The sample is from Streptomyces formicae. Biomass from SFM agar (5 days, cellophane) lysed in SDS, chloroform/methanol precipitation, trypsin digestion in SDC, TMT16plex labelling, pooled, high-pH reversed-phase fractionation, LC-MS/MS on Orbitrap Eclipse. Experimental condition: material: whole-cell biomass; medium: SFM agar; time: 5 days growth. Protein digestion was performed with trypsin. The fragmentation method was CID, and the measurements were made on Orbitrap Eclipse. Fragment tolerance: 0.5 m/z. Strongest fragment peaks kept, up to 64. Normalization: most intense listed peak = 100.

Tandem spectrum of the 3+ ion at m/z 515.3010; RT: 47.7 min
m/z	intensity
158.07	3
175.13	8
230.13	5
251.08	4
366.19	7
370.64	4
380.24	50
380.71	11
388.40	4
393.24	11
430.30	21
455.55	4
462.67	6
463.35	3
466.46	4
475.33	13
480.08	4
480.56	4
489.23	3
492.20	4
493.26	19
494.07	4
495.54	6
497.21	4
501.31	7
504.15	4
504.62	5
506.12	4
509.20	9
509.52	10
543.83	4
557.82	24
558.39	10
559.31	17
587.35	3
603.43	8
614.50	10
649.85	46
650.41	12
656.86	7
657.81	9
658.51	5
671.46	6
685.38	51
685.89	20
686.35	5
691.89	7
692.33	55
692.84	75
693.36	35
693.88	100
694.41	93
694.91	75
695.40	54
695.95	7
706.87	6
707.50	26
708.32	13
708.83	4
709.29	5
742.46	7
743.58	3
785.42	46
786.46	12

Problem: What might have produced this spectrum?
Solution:
1) [TMTpro]-GLQRPEEIAAR (near certain)

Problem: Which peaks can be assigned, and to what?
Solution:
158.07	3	unknown
175.13	8	y1
230.13	5	unknown
251.08	4	unknown
366.19	7	unknown
370.64	4	unknown
380.24	50	b4 2+
380.71	11	unknown
388.40	4	unknown
393.24	11	y7 2+
430.30	21	y4
455.55	4	unknown
462.67	6	unknown
463.35	3	unknown
466.46	4	unknown
475.33	13	b2
480.08	4	unknown
480.56	4	unknown
489.23	3	unknown
492.20	4	unknown
493.26	19	b6 2+
494.07	4	unknown
495.54	6	unknown
497.21	4	unknown
501.31	7	unknown
504.15	4	unknown
504.62	5	unknown
506.12	4	unknown
509.20	9	unknown
509.52	10	precursor-H2O 3+
543.83	4	unknown
557.82	24	b7 2+
558.39	10	unknown
559.31	17	y5
587.35	3	unknown
603.43	8	b3
614.50	10	b8 2+
649.85	46	b9 2+
650.41	12	unknown
656.86	7	unknown
657.81	9	unknown
658.51	5	unknown
671.46	6	unknown
685.38	51	b10 2+
685.89	20	unknown
686.35	5	unknown
691.89	7	unknown
692.33	55	unknown
692.84	75	unknown
693.36	35	unknown
693.88	100	unknown
694.41	93	unknown
694.91	75	unknown
695.40	54	unknown
695.95	7	unknown
706.87	6	unknown
707.50	26	unknown
708.32	13	unknown
708.83	4	unknown
709.29	5	unknown
742.46	7	b4-NH3
743.58	3	b4-NH3 M+1
785.42	46	y7
786.46	12	y7 M+1

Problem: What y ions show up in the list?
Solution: y1, y4, y5 and y7.